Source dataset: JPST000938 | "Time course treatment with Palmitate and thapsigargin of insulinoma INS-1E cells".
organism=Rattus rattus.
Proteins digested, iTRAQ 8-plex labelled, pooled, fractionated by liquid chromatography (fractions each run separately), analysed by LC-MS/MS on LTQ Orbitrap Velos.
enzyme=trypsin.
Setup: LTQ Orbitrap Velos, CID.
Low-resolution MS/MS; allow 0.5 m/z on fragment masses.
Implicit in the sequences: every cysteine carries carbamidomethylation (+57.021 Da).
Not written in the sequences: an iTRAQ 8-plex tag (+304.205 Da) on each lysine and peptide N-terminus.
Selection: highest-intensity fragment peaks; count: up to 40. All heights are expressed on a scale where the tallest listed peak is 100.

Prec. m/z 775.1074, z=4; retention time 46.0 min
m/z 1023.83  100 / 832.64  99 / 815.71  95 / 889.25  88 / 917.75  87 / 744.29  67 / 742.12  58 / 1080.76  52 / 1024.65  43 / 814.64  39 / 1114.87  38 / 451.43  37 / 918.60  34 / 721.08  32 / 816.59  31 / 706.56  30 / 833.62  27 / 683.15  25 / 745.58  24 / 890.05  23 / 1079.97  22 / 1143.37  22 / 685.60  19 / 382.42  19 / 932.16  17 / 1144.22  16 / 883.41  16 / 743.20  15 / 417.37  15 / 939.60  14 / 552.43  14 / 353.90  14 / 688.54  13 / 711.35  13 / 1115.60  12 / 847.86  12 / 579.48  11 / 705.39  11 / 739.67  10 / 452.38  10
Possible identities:
1. DMHGDSEYNIM[Dioxidation]FGPDICGP[Oxidation]GTK	40%
2. another sequence or form	60%
Measured neutral mass: 3096.400 Da
Fragment ions: b15++ (1023.83), b11++ (815.71), b12++ (889.25), b13++ (917.75), y1+ (451.43), b4+ (745.58), b16++ (1079.97), y6+ (939.60), y2+ (552.43), b3+ (688.54), y4-NH3+ (705.39), y1+ 13C (452.38)